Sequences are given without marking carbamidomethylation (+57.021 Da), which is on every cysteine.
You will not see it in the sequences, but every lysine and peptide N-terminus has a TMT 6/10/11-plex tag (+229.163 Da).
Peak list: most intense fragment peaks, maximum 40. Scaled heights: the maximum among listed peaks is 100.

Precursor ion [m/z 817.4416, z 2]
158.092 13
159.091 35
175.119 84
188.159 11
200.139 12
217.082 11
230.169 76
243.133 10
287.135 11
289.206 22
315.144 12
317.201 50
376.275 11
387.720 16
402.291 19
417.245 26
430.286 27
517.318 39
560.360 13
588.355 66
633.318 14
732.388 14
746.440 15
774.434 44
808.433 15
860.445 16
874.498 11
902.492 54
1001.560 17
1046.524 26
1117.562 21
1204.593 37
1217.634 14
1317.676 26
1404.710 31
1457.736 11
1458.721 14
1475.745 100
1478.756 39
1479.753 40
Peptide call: SLSAWQVSELER (prob. 99%)
Calculated mass: 1632.8674 Da | Explained intensity: 75% | Cleavages seen: 9 of 11 | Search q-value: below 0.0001 | From protein: Tiggrin (Tig, Q9VMD9) | Position in protein: 1289-1300 | Protein's organism: Drosophila melanogaster | Measured neutral mass: 1632.869 Da
Annotation:
175.12 y1
230.17 cleaved tag
588.36 b4
902.49 b6
317.20 b1
774.43 b5
517.32 b3
1204.59 y10
159.09 W immonium
430.29 b2
1046.52 y8
417.25 y3
1317.68 y11
289.21 a1
1117.56 y9
402.29 a2
1001.56 b7
860.45 y7
808.43 p-H2O²⁺
746.44 a5
1217.63 b9
732.39 y6
633.32 y5
560.36 a4
158.09 y1-NH3
315.14 internal-WQ
287.14 y2-NH3
874.50 a6
217.08 internal-SE
243.13 internal-EL

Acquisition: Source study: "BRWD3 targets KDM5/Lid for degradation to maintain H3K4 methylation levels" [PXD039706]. The sample analysed here came from Drosophila melanogaster. Experimental condition: material: embryos; time: 18-24 h after egg laying; extract: anti-HA immunoprecipitation; mixed conditions: BRWD3-HA IP and Oregon-R control IP, 3 replicates each. Cleavage enzyme: trypsin. Precursors were fragmented using HCD; instrument: Orbitrap Fusion.